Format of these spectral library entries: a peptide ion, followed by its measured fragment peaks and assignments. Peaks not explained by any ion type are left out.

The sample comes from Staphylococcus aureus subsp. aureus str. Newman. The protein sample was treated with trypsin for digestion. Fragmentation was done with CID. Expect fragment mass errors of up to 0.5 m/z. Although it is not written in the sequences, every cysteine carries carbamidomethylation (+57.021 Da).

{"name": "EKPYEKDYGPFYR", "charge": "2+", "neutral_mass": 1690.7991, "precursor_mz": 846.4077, "mzs": [518.35,582.26,629.37,639.36,640.47,647.39,718.10,757.60,775.67,782.14,785.48,802.37,803.46,837.68,872.47,890.53,917.60,918.65,1035.59,1045.65,1046.59,1174.77,1175.84,1434.82,1435.73], "intensities": [3,3,3,6,3,3,77,4,5,13,11,25,12,100,6,5,10,7,2,10,5,5,2,8,8], "assignment": ["b4","y4","b5-H2O","y5","y5 isotope","b5","y11^2+","b6-H2O","b6","y12^2+","y6-NH3","y6","y6 isotope","precursor-H2O^2+","b7-H2O","b7","y7","y7 isotope","b8-H2O","y8","y8 isotope","y9","y9 isotope","y11","y11 isotope"]}
Reliability: firm

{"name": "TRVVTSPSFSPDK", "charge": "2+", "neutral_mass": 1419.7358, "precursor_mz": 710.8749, "mzs": [359.14,360.23,446.24,456.37,557.41,575.32,593.17,616.29,644.36,645.29,702.04,759.40,777.35,778.42,828.49,829.55,864.48,965.42,966.42,975.50,976.62,1034.56,1044.55,1062.57,1063.60,1064.56,1163.62,1164.70,1274.66,1275.73], "intensities": [46,9,27,8,8,6,6,6,26,7,100,7,23,7,13,6,10,16,6,35,21,34,16,92,48,16,21,9,31,21], "assignment": ["y3","y3 isotope","y4","b4","b5","y5-H2O","y5","a6","b6","b6 isotope","precursor-H2O^2+","y7-H2O","y7","y7 isotope","b8","b8 isotope","y8","y9","y9 isotope","b9","b9 isotope","a10","b10-H2O","b10","b10 isotope","y10","y11","y11 isotope","b12","b12 isotope"]}
Reliability: firm

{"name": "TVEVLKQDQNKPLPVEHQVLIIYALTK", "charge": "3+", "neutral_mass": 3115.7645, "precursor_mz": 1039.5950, "mzs": [595.44,708.37,766.47,798.55,812.80,859.51,896.22,913.63,917.90,930.10,934.70,978.71,982.05,1092.43,1103.06,1149.03,1155.76,1160.50,1205.13,1224.60,1262.11,1283.87,1284.93,1288.53,1298.88,1299.84,1370.19,1379.18,1394.67,1435.70,1459.22,1494.02,1494.98,1624.09,1834.18], "intensities": [21,19,43,17,100,16,20,39,58,40,32,42,47,38,28,46,17,51,16,51,52,45,17,86,40,21,17,55,23,61,21,49,32,23,19], "assignment": ["y5","y6","b20^3+","b7","y14^2+","y22^3+","b23^3+","b8","y16^2+","y24^3+","y8","b17^2+","y17^2+","b19^2+","y19^2+","b20^2+","b10","y20^2+","b21^2+","y21^2+","b22^2+","b11","b11 isotope","y22^2+","y11","y11 isotope","b24-H2O^2+","b24^2+","y24^2+","b25^2+","y25^2+","b13","b13 isotope","y14","y16"]}
Reliability: firm

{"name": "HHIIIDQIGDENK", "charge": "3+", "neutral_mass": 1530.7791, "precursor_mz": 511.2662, "mzs": [261.13,338.19,365.37,429.43,483.36,485.95,488.23,562.28,563.29,614.44,627.56,636.51,675.39,676.37,857.49,858.47], "intensities": [6,9,12,55,5,98,10,100,21,12,9,5,20,6,29,8], "assignment": ["y2","y6^2+","b6^2+","b7^2+","b4-H2O","b8^2+","y4-NH3","y5","y5 isotope","b5","b11-H2O^2+","b11^2+","y6","y6 isotope","b7","b7 isotope"]}
Reliability: firm

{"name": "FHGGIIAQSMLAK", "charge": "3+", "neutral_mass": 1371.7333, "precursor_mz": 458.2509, "mzs": [313.21,339.24,348.65,374.68,412.69,462.36,512.11,549.28,578.26,613.80,625.33,677.35,696.40], "intensities": [18,27,60,71,75,20,57,100,43,15,76,81,23], "assignment": ["b6^2+ or y3-H2O","y6^2+","b7^2+","y7^2+","b8^2+","y4","b5","y5","b11^2+","b12^2+ or y12^2+","b6","y6","b7"]}
Reliability: firm